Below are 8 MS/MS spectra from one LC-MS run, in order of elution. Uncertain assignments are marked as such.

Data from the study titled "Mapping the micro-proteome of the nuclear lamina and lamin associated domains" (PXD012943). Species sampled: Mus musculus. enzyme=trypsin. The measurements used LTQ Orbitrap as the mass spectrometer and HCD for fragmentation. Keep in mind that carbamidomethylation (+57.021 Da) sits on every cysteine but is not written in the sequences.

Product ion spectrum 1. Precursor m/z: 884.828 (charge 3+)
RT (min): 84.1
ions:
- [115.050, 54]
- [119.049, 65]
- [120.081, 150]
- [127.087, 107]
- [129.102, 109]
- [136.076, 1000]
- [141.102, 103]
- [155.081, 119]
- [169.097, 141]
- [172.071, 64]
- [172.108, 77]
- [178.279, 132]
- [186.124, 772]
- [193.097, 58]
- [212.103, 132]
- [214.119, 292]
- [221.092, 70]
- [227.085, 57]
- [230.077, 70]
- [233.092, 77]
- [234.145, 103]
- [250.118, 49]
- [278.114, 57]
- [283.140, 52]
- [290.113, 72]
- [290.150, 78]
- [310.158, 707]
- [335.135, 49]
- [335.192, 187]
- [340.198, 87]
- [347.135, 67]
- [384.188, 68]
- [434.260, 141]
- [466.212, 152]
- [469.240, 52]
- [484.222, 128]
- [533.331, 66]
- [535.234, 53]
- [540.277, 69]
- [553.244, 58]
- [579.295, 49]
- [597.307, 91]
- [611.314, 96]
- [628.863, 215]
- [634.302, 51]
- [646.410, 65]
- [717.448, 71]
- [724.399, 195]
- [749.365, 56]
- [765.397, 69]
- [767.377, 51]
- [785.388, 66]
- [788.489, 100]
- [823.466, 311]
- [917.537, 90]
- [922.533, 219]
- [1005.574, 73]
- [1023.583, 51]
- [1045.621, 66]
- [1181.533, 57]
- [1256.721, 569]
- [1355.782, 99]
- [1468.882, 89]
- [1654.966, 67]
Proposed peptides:
1. NVSTLEK[Biotin]SVLVPNKEAALVVTSK 90%
Monoisotopic mass: 2651.4568 Da
Share of listed intensity explained: 42%
Protein: Protein ELYS (Ahctf1, Q8CJF7)
Peak identities: 234.145 [y2], 335.192 [y3], 434.260 [y4], 533.331 [y5], 646.410 [y6], 717.448 [y7], 788.489 [y8], 917.537 [y9], 1045.621 [y10], 1256.721 [y12], 628.863 [y12++], 1355.782 [y13], 1468.882 [y14], 1654.966 [y16], 214.119 [b2], 129.102 [y1-H2O], 283.140 [b3-H2O], 384.188 [b4-H2O], 186.124 [a2], 340.198 [int(PNK)], 469.240 [int(PNKE)], 540.277 [int(PNKEA)], 579.295 [int(LEK[Biotin]-H2O)], 597.307 [int(LEK[Biotin])], 611.314 [int(PNKEAA)]

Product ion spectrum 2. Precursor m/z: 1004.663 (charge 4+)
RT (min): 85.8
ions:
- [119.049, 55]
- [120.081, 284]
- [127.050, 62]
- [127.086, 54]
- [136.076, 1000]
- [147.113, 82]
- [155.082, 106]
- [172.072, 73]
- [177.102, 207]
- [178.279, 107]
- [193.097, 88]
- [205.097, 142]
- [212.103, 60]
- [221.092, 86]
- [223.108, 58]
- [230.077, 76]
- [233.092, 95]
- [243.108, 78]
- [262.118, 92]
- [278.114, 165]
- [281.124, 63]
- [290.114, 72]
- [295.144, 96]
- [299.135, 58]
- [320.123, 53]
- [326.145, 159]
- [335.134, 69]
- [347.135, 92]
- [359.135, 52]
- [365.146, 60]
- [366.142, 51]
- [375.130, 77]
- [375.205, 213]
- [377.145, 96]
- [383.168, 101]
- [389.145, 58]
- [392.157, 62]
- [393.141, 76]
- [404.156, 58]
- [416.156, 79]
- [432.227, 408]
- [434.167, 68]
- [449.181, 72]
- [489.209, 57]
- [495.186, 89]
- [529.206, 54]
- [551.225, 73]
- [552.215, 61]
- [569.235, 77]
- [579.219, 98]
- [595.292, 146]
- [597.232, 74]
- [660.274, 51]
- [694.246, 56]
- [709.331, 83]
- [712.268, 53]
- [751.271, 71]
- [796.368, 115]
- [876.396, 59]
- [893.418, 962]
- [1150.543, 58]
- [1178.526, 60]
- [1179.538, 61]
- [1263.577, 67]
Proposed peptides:
1. GFGDGYN[Deamidated]GYGGGPGGNYGSGSYNDFGNYNQQPSNYGPMK 55%
2. GFGDGYNGYGGGPGGNYGSGSYNDFGNYNQQPSNYGPMK at M+1 15%
Peak identities (best match): 147.113 [y1], 375.205 [y3], 432.227 [y4], 595.292 [y5], 709.331 [y6], 796.368 [y7], 893.418 [y8], 1263.577 [y11], 205.097 [b2], 262.118 [b3], 377.145 [b4], 434.167 [b5], 597.232 [b6], 876.396 [y8-NH3], 359.135 [b4-H2O], 416.156 [b5-H2O], 579.219 [b6-H2O], 694.246 [b7-H2O], 751.271 [b8-H2O], 177.102 [a2], 569.235 [a6], 127.086 [int(GP-CO)], 155.082 [int(GP)], 172.072 [int(GN)], 193.097 [int(GY-CO)], 212.103 [int(GGP)], 221.092 [int(GY)], 230.077 [int(ND)], 243.108 [int(NQ)], 278.114 [int(NY)], 281.124 [int(PSN-H2O)], 299.135 [int(PSN)], 320.123 [int(FGD)], 326.145 [int(PGGN)], 335.134 [int(GNY)], 347.135 [int(SYN-H2O)], 365.146 [int(SYN)], 392.157 [int(NYN)], 393.141 [int(YND)], 449.181 [int(GNYN)], 489.209 [int(PGGNY)], 120.081 [F immonium], 136.076 [Y immonium]

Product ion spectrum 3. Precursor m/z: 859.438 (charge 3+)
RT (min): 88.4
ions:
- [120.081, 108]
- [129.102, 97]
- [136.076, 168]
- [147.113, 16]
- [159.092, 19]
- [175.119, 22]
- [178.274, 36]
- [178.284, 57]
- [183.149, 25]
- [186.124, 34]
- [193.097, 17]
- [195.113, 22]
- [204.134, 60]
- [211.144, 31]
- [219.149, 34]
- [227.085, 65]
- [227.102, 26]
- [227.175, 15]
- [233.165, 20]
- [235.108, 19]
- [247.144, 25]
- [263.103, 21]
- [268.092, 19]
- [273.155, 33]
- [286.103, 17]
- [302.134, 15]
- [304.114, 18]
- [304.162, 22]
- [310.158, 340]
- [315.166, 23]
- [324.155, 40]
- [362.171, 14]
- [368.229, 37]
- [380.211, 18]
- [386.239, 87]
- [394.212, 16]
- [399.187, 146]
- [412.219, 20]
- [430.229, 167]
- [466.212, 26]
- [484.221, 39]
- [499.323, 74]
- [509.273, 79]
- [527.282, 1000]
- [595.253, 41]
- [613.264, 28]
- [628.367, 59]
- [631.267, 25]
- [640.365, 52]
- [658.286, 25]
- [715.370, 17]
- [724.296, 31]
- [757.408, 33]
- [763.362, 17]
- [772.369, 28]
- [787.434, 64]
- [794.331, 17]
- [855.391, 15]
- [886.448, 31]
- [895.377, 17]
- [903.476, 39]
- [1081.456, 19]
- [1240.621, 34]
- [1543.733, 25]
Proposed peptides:
1. SGKLLEEEK[Biotin]STDFVFIPPEGK 90%
Monoisotopic mass: 2575.2880 Da
Share of listed intensity explained: 70%
Protein: Telomere-associated protein RIF1 (Rif1, Q6PR54)
Peak identities: 147.113 [y1], 204.134 [y2], 430.229 [y4], 527.282 [y5], 640.365 [y6], 787.434 [y7], 273.155 [b3], 386.239 [b4], 499.323 [b5], 628.367 [b6], 757.408 [b7], 886.448 [b8], 1240.621 [b9], 1543.733 [b12], 772.369 [b12++], 129.102 [y1-H2O], 186.124 [y2-H2O], 315.166 [y3-H2O], 412.219 [y4-H2O], 509.273 [y5-H2O], 368.229 [b4-H2O], 763.362 [b12-H2O++], 183.149 [int(IP-CO)], 195.113 [int(PP)], 211.144 [int(IP)], 219.149 [int(FV-CO)], 227.102 [int(PE)], 227.175 [int(LL)], 235.108 [int(DF-CO)], 247.144 [int(FV)], 263.103 [int(DF)], 286.103 [int(STD-H2O)], 304.114 [int(STD)], 324.155 [int(PPE)], 362.171 [int(DFV)], 394.212 [int(FVF)], 466.212 [int(EK[Biotin]-H2O)], 484.221 [int(EK[Biotin])], 595.253 [int(EEK[Biotin]-H2O)], 613.264 [int(EEK[Biotin])], 658.286 [int(K[Biotin]STD)], 120.081 [F immonium]

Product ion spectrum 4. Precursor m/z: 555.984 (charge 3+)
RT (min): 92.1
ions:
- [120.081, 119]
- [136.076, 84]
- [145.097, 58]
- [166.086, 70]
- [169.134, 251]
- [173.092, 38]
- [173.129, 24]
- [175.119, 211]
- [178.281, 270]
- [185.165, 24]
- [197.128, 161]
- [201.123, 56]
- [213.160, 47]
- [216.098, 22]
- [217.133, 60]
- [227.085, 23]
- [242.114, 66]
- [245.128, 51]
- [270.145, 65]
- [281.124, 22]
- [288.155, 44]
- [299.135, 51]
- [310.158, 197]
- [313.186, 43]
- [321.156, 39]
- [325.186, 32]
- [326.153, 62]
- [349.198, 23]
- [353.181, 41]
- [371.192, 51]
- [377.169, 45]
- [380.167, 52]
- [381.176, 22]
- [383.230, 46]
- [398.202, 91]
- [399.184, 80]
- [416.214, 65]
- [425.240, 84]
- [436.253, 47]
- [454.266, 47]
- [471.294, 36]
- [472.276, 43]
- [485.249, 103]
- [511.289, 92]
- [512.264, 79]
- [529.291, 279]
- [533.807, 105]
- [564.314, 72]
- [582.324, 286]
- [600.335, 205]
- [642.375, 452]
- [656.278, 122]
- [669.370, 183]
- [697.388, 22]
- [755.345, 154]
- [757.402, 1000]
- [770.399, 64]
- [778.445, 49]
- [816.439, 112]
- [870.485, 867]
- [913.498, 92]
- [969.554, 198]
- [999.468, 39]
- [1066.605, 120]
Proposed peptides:
1. QSTVLAPVIDLK[Biotin]R 90%
Monoisotopic mass: 1664.9284 Da
Share of listed intensity explained: 61%
Protein: Splicing factor 45 (Rbm17, Q8JZX4)
Peak identities: 175.119 [y1], 642.375 [y3], 757.402 [y4], 870.485 [y5], 969.554 [y6], 1066.605 [y7], 533.807 [y7++], 216.098 [b2], 416.214 [b4], 600.335 [b6], 697.388 [b7], 299.135 [b3-H2O], 398.202 [b4-H2O], 399.184 [b4-NH3], 511.289 [b5-H2O], 582.324 [b6-H2O], 778.445 [b8-H2O], 169.134 [int(PV-CO)], 173.129 [int(TV-CO)], 185.165 [int(VL-CO)], 197.128 [int(PV)], 201.123 [int(TV)], 213.160 [int(VL)], 270.145 [int(STV-H2O)], 288.155 [int(STV)], 425.240 [int(PVID)]

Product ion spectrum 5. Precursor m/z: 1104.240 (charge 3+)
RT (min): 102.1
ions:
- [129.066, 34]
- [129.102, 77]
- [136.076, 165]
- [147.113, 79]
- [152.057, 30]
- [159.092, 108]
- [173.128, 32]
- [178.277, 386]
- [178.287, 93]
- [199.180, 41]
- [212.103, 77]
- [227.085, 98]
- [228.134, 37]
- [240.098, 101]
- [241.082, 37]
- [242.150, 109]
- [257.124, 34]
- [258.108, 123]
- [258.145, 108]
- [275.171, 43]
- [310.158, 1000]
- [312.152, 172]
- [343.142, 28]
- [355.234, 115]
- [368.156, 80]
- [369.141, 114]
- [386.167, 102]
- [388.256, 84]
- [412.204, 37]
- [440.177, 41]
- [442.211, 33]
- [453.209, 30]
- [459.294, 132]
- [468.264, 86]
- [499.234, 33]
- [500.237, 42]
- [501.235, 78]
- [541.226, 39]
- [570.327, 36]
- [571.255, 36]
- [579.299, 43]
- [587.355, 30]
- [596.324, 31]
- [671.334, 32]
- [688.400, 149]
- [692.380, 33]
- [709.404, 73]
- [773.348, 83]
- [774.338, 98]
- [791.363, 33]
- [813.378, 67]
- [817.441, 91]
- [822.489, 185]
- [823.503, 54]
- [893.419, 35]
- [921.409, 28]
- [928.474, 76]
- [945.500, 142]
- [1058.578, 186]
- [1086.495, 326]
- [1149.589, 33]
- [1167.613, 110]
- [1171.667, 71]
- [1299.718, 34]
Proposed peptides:
1. LLQLK[Biotin]SEEMQTVQQEQILQETQALQK 85%
Monoisotopic mass: 3309.6949 Da
Share of listed intensity explained: 35%
Protein: Plectin (Plec, Q9QXS1)
Peak identities: 147.113 [y1], 275.171 [y2], 388.256 [y3], 459.294 [y4], 587.355 [y5], 688.400 [y6], 817.441 [y7], 945.500 [y8], 1058.578 [y9], 1171.667 [y10], 1299.718 [y11], 355.234 [b3], 822.489 [b5], 1167.613 [b8], 129.102 [y1-H2O], 258.145 [y2-NH3], 570.327 [y5-NH3], 928.474 [y8-NH3], 1149.589 [b8-H2O], 199.180 [a2], 368.156 [int(QQE-H2O)], 386.167 [int(QQE)], 571.255 [int(K[Biotin]SE)], 596.324 [int(QLK[Biotin])], 709.404 [int(LQLK[Biotin])]

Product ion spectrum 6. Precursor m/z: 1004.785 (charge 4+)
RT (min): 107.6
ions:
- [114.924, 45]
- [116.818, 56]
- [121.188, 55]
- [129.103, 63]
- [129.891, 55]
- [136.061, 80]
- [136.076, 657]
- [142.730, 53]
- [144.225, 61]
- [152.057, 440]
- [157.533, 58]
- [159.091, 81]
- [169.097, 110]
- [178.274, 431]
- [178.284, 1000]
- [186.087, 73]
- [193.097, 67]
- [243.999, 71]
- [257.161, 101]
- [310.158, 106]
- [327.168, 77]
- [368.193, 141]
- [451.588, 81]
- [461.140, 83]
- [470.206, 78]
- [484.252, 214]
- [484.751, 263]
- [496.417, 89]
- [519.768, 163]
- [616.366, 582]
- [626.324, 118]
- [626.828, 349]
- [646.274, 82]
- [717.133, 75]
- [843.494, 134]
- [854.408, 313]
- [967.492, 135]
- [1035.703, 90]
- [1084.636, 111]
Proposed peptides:
1. K[Biotin]DSTPVIANVVSLASAPAAQPTANTNSVLQGAVPTVTAK at M+1 35%
Peak identities: 616.366 [y6], 843.494 [y9], 1084.636 [y11], 470.206 [b2], 854.408 [b6], 967.492 [b7], 484.252 [b7++], 519.768 [b8++], 626.324 [b10++], 129.103 [y1-H2O], 327.168 [int(QPT)], 368.193 [int(PAAQ)], 484.751 [b7++ iso1], 626.828 [b10++ iso1]

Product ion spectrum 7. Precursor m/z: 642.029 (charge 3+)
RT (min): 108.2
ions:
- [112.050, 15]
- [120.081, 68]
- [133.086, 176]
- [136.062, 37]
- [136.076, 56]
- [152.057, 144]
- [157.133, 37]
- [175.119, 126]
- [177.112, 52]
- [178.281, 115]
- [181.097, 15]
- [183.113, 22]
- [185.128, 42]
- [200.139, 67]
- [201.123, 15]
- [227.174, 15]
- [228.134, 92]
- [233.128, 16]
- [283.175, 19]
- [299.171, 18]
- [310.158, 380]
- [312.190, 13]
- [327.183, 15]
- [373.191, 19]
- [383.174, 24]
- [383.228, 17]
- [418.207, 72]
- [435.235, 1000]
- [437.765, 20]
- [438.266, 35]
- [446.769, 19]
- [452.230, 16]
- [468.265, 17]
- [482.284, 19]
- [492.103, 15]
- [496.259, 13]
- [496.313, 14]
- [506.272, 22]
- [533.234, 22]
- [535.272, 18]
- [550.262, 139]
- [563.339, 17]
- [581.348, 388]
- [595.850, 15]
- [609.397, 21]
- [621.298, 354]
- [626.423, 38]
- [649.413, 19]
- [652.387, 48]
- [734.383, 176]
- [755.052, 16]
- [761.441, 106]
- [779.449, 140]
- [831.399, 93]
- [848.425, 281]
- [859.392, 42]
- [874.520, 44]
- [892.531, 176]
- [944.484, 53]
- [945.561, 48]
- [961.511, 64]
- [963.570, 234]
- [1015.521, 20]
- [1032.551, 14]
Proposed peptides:
1. LLK[Biotin]PTLALNLADPYR 90%
Monoisotopic mass: 1923.0652 Da
Share of listed intensity explained: 75%
Protein: Transcription factor JunB (Junb, P09450)
Peak identities: 175.119 [y1], 435.235 [y3], 550.262 [y4], 621.298 [y5], 734.383 [y6], 848.425 [y7], 961.511 [y8], 1032.551 [y9], 227.174 [b2], 581.348 [b3], 779.449 [b5], 892.531 [b6], 446.769 [b6++], 963.570 [b7], 482.284 [b7++], 595.850 [b9++], 652.387 [b10++], 418.207 [y3-NH3], 533.234 [y4-NH3], 831.399 [y7-NH3], 944.484 [y8-NH3], 1015.521 [y9-NH3], 563.339 [b3-H2O], 761.441 [b5-H2O], 874.520 [b6-H2O], 437.765 [b6-H2O++], 945.561 [b7-H2O], 157.133 [int(LA-CO)], 185.128 [int(LA)], 200.139 [int(LN-CO)], 228.134 [int(LN)], 299.171 [int(ALN)], 312.190 [int(PTL)], 383.228 [int(PTLA)], 452.230 [int(K[Biotin]P)], 468.265 [int(LK[Biotin])], 496.313 [int(PTLAL)], 136.076 [Y immonium]

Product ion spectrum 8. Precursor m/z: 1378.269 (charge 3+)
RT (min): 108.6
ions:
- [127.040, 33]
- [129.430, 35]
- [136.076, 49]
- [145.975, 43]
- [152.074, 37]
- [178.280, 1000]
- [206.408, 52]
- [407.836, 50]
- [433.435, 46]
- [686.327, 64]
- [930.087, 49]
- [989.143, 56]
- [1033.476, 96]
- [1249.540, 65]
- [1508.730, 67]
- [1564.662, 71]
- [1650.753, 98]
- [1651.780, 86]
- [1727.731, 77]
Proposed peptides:
1. TIDNQRVYDETTVDPNDEEVAYDEATDEFASYFNR at M+1 60%
Peak identities: 686.327 [y5], 1033.476 [y8], 1249.540 [y10], 1564.662 [y13], 1727.731 [y14], 1650.753 [b14], 136.076 [Y immonium]